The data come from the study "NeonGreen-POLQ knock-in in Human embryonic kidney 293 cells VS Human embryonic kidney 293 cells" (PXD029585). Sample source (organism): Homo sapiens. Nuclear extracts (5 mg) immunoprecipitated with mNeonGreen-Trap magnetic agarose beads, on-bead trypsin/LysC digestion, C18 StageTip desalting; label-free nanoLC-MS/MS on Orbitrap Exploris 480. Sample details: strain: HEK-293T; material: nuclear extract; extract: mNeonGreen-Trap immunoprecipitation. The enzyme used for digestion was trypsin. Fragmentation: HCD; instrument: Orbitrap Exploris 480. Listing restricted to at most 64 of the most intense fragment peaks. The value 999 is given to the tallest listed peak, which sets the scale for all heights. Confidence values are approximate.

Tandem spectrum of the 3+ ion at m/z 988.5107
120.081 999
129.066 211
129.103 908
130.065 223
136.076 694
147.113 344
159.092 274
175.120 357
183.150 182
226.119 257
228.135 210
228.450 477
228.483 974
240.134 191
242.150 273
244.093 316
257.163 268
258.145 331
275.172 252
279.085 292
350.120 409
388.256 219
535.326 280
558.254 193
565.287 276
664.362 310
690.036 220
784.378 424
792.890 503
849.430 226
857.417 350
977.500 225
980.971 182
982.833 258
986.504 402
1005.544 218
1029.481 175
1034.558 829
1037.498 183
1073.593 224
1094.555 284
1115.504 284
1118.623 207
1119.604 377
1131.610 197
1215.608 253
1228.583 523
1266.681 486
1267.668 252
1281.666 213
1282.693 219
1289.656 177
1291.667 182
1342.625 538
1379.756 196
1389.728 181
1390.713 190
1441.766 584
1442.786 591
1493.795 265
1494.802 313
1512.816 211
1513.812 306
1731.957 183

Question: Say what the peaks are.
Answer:
  147.113 y1 +K
  275.172 y2 +Q
  388.256 y3 +L
  535.326 y4 +F
  664.362 y5 +E
  1119.604 y9
  1266.681 y10 +F
  1379.756 y11 +L
  1493.795 y12 +N
  857.417 b7
  1115.504 b9 +EE
  558.254 b9²⁺
  1228.583 b10 +L
  1342.625 b11 +N
  792.890 b13²⁺ +KN
  849.430 b14²⁺ +L
  1037.498 b17²⁺ +FDN
  129.103 y1-H2O
  257.163 y2-H2O
  258.145 y2-NH3
  784.378 b13-NH3²⁺
  982.833 parent-NH3³⁺
  120.081 F immonium
  1494.802 y12 M+1

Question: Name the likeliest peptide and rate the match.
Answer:
- SENERLQEELNKNLFDNLIEFLQK, 99%

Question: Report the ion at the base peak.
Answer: At m/z 120.081: F immonium, corresponding to the immonium ion of phenylalanine.

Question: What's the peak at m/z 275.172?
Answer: m/z 275.172 is identified as y2, representing the last 2 residues (QK), charge 1+.